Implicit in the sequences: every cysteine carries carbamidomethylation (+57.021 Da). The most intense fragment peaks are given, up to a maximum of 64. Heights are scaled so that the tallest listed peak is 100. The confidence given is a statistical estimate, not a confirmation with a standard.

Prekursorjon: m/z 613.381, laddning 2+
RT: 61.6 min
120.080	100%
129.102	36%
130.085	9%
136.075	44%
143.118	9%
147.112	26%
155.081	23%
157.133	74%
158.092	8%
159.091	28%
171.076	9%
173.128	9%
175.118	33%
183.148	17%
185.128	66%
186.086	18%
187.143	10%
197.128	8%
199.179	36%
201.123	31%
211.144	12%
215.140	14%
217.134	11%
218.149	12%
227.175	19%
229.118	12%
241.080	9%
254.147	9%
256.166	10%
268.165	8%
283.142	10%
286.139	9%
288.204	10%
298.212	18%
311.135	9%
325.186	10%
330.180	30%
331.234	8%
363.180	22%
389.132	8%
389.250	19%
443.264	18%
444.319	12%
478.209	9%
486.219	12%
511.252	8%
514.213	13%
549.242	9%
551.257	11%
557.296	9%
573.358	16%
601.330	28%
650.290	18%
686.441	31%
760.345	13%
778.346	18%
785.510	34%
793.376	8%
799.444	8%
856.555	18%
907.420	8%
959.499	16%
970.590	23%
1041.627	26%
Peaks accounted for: 129.102 y1-H2O+; 130.085 y1-NH3+; 147.112 y1+; 157.133 a2+; 185.128 b2+; 201.123 y2-NH3+; 218.149 y2+; 256.166 b3+; 298.212 int. LLA; 331.234 y3+; 444.319 y4+; 573.358 y5+; 686.441 y6+; 785.510 y7+; 856.555 y8+; 970.590 y9+; 1041.627 y10+
Best match: ALANAVIELLAK
ID confidence: 0.99
Mods: none
Formula: C56H100N14O16
Theoretical neutral mass: 1224.7442 Da
Share of listed intensity explained: 37%
Order not fixed by the main ion series: A1-L2

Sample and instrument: Proteins were cut into peptides with trypsin. The instrument was Orbitrap Fusion Lumos.